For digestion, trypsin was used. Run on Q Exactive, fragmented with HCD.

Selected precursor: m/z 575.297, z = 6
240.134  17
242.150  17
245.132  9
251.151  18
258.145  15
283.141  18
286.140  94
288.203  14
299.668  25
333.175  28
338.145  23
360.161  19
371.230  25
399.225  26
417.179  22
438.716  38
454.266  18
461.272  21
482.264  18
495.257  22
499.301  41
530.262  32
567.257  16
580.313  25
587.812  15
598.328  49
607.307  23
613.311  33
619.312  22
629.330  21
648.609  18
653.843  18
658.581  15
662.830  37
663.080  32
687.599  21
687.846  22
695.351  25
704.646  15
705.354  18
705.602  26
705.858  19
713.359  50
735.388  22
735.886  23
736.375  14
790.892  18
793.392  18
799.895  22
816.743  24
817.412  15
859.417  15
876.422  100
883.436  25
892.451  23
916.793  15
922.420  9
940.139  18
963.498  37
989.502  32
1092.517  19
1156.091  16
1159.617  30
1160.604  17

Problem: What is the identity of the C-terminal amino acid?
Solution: Lysine [K].

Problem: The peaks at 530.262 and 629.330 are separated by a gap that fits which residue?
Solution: The spacing of 99.068 matches valine (V), whose residue mass is 99.068.

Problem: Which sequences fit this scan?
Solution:
1. GIDLMVAVAEHLNLDEKEYFGLLYDHKGEK: 99%

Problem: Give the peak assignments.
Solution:
m/z 242.150: internal AVA
m/z 245.132: internal LM
m/z 251.151: internal HL
m/z 258.145: a3+
m/z 286.140: b3+
m/z 299.668: y5++
m/z 333.175: y3+
m/z 338.145: internal AEH
m/z 360.161: internal DLM
m/z 371.230: a4+
m/z 399.225: b4+
m/z 438.716: y7++
m/z 461.272: y4+
m/z 495.257: y8++
m/z 530.262: b5+
m/z 580.313: y10++
m/z 598.328: y5+
m/z 619.312: y15+++
m/z 629.330: b6+
m/z 653.843: y11++
m/z 695.351: y17+++
m/z 713.359: y6+
m/z 790.892: y13-H2O++
m/z 799.895: y13++
m/z 816.743: y20+++
m/z 876.422: y7+
m/z 883.436: y22+++
m/z 940.139: y24+++
m/z 989.502: y8+
m/z 1156.091: y19++
m/z 1159.617: y10+

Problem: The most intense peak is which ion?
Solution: Assignment for m/z 876.422: y7+, i.e. the last 7 residues (YDHKGEK), charge 1+.